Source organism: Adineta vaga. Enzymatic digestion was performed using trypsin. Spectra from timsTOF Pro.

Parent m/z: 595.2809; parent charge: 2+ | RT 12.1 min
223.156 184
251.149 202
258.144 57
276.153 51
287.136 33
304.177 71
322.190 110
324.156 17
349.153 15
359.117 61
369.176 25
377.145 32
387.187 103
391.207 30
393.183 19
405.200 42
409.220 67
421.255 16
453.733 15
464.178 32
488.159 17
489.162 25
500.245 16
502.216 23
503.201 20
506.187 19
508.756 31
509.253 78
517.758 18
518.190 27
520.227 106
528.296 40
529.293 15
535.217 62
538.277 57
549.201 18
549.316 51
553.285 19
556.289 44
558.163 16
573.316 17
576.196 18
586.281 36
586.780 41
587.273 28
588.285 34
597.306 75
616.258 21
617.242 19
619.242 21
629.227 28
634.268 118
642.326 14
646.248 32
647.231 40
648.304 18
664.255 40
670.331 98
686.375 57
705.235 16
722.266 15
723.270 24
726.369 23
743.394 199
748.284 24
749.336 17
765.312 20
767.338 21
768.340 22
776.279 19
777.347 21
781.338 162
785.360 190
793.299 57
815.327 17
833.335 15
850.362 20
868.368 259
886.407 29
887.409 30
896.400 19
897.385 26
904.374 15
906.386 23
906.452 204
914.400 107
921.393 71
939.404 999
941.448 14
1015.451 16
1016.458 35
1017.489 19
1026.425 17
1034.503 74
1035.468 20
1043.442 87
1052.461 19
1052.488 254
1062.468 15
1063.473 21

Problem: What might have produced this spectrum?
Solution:
#1 HIASFNDEEK (prob. 0.99)

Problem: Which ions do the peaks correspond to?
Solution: 223.156 (a2), 251.149 (b2), 258.144 (y2-H2O), 276.153 (y2), 304.177 (b3-H2O), 322.190 (b3), 349.153 (internal SFN), 359.117 (internal NDE), 377.145 (internal FND), 387.187 (y3-H2O), 391.207 (b4-H2O), 393.183 (b7++), 405.200 (y3), 409.220 (b4), 464.178 (internal SFND), 488.159 (internal NDEE), 502.216 (y4-H2O), 503.201 (y4-NH3), 506.187 (internal FNDE), 520.227 (y4), 528.296 (a5), 538.277 (b5-H2O), 556.289 (b5), 586.281 (precursor-H2O++), 586.780 (precursor-H2O++ isotope), 616.258 (y5-H2O), 617.242 (y5-NH3), 634.268 (y5), 670.331 (b6), 767.338 (b7-H2O), 768.340 (b7-NH3), 781.338 (y6), 785.360 (b7), 850.362 (y7-H2O), 868.368 (y7), 886.407 (a8), 887.409 (a8 isotope), 896.400 (b8-H2O), 897.385 (b8-NH3), 914.400 (b8), 921.393 (y8-H2O), 939.404 (y8), 1015.451 (a9), 1026.425 (b9-NH3), 1035.468 (y9-NH3), 1043.442 (b9), 1052.488 (y9)

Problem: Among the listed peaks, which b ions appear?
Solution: b2, b3, b4, b5, b6, b7, b8 and b9.